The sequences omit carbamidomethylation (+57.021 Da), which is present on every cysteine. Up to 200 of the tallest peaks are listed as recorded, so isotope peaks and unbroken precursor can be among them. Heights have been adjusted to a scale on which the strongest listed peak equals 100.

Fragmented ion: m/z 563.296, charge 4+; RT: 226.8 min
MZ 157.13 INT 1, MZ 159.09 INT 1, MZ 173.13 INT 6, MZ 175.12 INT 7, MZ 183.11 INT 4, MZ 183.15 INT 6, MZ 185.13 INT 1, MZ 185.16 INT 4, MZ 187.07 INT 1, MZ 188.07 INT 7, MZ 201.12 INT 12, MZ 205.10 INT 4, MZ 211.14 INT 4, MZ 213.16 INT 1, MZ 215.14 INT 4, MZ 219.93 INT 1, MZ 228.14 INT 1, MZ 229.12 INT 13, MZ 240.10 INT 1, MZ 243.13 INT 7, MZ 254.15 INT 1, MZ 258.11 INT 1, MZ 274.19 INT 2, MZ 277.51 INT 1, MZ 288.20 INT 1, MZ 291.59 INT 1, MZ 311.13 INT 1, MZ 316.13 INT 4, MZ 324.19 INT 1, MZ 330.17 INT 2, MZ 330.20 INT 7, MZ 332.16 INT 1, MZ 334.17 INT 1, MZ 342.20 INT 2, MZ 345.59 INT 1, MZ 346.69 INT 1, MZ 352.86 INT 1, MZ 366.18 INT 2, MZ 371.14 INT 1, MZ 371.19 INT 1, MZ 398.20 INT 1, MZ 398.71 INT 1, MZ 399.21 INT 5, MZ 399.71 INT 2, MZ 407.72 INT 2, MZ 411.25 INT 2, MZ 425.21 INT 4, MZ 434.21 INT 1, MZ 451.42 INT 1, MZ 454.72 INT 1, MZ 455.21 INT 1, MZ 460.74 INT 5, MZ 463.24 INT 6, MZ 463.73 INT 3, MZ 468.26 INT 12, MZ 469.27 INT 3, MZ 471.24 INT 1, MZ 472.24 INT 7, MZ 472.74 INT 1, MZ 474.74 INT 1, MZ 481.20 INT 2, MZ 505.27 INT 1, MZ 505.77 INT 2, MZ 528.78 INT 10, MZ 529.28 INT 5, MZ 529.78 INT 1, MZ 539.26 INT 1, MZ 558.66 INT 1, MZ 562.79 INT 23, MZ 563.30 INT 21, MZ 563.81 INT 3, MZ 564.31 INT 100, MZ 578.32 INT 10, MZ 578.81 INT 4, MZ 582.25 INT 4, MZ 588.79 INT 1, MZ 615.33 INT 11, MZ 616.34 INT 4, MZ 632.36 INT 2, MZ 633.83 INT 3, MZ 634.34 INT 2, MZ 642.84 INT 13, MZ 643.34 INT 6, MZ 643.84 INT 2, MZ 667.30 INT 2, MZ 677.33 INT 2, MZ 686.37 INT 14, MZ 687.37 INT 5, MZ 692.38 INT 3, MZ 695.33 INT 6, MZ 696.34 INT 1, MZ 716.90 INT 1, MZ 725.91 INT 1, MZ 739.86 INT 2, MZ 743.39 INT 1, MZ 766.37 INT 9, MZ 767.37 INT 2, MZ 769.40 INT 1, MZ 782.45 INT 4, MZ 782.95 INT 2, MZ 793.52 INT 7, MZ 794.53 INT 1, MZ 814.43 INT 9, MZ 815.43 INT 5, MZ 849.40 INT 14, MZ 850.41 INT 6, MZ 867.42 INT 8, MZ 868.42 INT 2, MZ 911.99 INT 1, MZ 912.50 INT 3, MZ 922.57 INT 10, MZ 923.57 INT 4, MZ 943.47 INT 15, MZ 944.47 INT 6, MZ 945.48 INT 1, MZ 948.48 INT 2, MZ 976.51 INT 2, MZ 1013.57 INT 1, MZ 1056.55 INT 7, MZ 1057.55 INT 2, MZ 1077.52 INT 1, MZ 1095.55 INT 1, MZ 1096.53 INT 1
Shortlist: unknown
Precursor neutral mass: 2249.155 Da

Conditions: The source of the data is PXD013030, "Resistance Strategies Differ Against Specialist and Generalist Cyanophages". The protein sample was treated with trypsin for digestion. Instrument used: Q Exactive. Fragmentation used: HCD.